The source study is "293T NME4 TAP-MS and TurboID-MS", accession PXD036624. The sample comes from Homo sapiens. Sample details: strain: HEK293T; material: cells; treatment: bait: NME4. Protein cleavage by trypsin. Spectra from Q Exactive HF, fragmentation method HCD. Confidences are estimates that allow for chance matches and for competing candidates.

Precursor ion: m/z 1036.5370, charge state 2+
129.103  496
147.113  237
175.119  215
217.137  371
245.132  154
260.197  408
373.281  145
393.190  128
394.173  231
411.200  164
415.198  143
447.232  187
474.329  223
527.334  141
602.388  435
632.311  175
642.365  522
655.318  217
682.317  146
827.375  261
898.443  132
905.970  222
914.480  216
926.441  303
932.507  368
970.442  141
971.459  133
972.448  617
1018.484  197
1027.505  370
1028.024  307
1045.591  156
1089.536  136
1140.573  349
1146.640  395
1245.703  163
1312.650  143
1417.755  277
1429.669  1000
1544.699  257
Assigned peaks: 147.11 [y1] | 260.20 [y2] | 373.28 [y3] | 474.33 [y4] | 602.39 [y6] | 932.51 [y9] | 1045.59 [y10] | 1146.64 [y11] | 1245.70 [y12] | 1417.76 [y14] | 914.48 [y18^2+] | 245.13 [b2] | 655.32 [b6] | 827.38 [b8] | 926.44 [b9] | 1140.57 [b11] | 129.10 [y1-H2O] | 905.97 [y18-NH3^2+] | 217.14 [a2] | 898.44 [a9] | 1028.02 [precursor-NH3^2+] | 411.20 [int(QD(-18.01)GK)]
Putative peptide: MIQD(-18.01)GKGDVTITNDGATILK 85% / something else 15%
Modifications: dehydration on D4; Chemical formula: C88H150N24O31S; Mass error: -1.2 ppm; Bond coverage: 11 of 19; Protein match: T-complex protein 1 subunit delta (CCT4, P50991); Location: 60-79; Protein's organism: Homo sapiens; Precursor neutral mass: 2071.059 Da; Residues whose order the peaks leave open: M1-I2, Q3-K6, G7-D8, T12-D14, G15-A16